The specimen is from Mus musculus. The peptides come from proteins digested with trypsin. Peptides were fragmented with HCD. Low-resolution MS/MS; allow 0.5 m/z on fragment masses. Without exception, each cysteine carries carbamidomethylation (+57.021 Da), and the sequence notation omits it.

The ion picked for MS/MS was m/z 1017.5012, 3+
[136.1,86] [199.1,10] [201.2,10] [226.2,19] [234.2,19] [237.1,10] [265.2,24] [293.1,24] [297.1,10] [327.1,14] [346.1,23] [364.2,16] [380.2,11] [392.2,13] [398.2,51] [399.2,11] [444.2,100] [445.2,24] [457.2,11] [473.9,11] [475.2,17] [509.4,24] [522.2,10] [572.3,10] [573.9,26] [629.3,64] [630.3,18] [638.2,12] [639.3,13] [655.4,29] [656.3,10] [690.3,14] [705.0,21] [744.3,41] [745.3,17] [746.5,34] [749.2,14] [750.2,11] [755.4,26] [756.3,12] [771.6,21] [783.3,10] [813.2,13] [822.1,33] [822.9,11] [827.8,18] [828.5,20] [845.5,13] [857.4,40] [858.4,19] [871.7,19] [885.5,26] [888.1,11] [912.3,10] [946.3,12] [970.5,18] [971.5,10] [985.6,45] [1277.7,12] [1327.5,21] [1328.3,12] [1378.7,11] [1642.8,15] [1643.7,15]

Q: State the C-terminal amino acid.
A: Lysine [K].

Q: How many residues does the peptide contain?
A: 27 residues long.

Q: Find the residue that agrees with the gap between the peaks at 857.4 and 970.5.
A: The peaks are 113.1 apart, matching leucine or isoleucine (L/I) with residue mass 113.1.

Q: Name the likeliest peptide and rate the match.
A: TPQAPQCYAEYVTYTGSYLLDGKPLSK (confident, 99%)

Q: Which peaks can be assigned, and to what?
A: 136.1 -> imm(Y), 199.1 -> b(2), 234.2 -> y(2), 327.1 -> b(3), 380.2 -> b(4)-H2O, 392.2 -> b(7)++, 398.2 -> b(4), 399.2 -> b(4) isotope, 444.2 -> y(4), 445.2 -> y(4) isotope, 572.3 -> y(5), 573.9 -> b(10)++, 629.3 -> y(6), 630.3 -> y(6) isotope, 639.3 -> y(12)++, 655.4 -> b(11)++, 690.3 -> y(13)++, 744.3 -> y(7), 745.3 -> y(7) isotope, 746.5 -> b(13)-H2O++, 755.4 -> b(13)++, 771.6 -> y(14)++, 783.3 -> b(7), 822.1 -> y(15)++, 827.8 -> b(14)-H2O++, 857.4 -> y(8), 858.4 -> y(8) isotope, 871.7 -> y(16)++, 946.3 -> b(8), 970.5 -> y(9), 971.5 -> y(9) isotope, 1277.7 -> y(12), 1327.5 -> y(23)++, 1378.7 -> y(13), 1642.8 -> y(15), 1643.7 -> y(15) isotope

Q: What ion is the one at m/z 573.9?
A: The peak at m/z 573.9 comes from b(10)++, that is, the first 10 residues (TPQAPQCYAE), charge 2+.

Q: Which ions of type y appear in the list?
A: y2, y4, y5, y6, y7, y8, y9, y12, y13, y14, y15, y16 and y23.

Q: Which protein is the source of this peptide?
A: Ankyrin repeat domain-containing protein 11 (Ankrd11, E9Q4F7), residues 2439 to 2465.